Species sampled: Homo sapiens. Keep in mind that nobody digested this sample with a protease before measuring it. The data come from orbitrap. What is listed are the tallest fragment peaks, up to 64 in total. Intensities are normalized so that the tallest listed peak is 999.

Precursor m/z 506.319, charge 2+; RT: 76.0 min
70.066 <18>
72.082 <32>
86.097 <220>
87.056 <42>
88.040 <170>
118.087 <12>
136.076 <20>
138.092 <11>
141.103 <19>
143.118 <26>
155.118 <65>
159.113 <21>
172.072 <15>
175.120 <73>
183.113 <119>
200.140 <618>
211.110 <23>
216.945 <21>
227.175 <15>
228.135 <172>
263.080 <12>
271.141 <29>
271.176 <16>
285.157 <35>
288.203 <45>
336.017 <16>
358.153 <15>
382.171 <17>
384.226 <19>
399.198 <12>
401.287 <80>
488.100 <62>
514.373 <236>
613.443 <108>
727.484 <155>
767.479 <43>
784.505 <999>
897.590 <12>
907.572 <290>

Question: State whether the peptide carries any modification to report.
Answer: No reportable modification.

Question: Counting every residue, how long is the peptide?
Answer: It has 9 residues.

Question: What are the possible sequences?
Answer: NLGNVLILR 0.99

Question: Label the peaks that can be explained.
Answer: 72.082 imm. V, 86.097 imm. L/I, 87.056 a1, 172.072 internal GN, 175.120 y1, 200.140 a2, 211.110 b2-17, 227.175 internal LI, 228.135 b2, 271.141 internal GNV, 271.176 y2-17, 285.157 b3, 288.203 y2, 382.171 b4-17, 384.226 internal LGNV, 399.198 b4, 401.287 y3, 514.373 y4, 613.443 y5, 727.484 y6, 767.479 y7-17, 784.505 y7, 897.590 y8

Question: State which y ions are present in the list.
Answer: y1, y2, y3, y4, y5, y6, y7 and y8.

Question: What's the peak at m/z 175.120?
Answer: The signal at m/z 175.120 corresponds to y1, namely the last residue (R), charge 1+.